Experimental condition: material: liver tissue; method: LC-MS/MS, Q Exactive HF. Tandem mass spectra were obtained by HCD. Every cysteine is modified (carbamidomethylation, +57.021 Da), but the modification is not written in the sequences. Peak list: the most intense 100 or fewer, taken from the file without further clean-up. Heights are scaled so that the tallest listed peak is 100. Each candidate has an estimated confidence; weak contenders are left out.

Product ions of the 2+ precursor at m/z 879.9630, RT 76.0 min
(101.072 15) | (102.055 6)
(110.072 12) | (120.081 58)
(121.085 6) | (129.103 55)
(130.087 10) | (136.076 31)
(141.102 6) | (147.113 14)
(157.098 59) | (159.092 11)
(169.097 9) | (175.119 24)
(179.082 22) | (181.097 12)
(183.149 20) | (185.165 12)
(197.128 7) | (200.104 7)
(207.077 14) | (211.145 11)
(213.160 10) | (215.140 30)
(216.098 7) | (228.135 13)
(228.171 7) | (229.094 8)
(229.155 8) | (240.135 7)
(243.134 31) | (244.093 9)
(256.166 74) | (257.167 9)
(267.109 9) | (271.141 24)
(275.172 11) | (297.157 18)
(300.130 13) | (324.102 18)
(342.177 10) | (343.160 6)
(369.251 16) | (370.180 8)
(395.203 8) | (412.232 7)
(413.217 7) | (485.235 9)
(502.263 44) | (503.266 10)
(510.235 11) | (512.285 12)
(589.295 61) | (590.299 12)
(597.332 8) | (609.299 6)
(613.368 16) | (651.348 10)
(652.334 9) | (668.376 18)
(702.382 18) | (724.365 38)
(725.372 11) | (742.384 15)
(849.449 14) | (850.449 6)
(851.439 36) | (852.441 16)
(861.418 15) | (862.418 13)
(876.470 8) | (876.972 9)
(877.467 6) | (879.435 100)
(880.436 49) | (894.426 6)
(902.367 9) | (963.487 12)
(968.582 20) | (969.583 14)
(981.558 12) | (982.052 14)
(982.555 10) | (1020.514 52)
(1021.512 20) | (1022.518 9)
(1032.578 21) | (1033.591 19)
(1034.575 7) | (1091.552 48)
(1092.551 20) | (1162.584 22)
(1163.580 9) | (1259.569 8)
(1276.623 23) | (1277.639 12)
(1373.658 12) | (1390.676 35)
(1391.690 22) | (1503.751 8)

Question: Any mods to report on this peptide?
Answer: Yes, it has carbamylation on the N-terminus.

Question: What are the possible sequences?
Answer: (+43.01)-IVINNAAGNFISPTER, 99%

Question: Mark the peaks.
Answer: y1 +R 175.12 | y4 +PTE 502.26 | y5 +S 589.30 | y6 +I 702.38 | y7 +F 849.45 | y8 +N 963.49 | y9 +G 1020.51 | y10 +A 1091.55 | y11 +A 1162.58 | y12 +N 1276.62 | y13 +N 1390.68 | y14 +I 1503.75 | b1 +(+43.01)-I 157.10 | b2 +V 256.17 | b3 +I 369.25 | b5 +NN 597.33 | b6 +A 668.38 | y4-NH3 485.24 | y13-NH3 1373.66 | b6-NH3 651.35 | a1 129.10 | a2 228.17 | int(VI-CO) 185.17 | int(AAG) 200.10 | int(VI) 213.16 | int(IN) 228.14 | int(NN) 229.09 | int(NNA) 300.13 | int(INN) 342.18 | int(INNA) 413.22 | imm E 102.06 | imm F 120.08 | imm F 13C 121.09 | b2 13C 257.17 | y4 13C 503.27 | y5 13C 590.30 | y7 13C 850.45 | y9 13C 1021.51 | y9 13C2 1022.52 | y10 13C 1092.55 | y11 13C 1163.58 | y13 13C 1391.69

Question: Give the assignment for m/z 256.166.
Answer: The peak at m/z 256.166 is assigned to b2, which represents the first 2 residues (IV), charge 1+.

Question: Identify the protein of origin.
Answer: 2,4-dienoyl-CoA reductase [(3E)-enoyl-CoA-producing], mitochondrial (DECR1, Q16698), residues 140 to 155.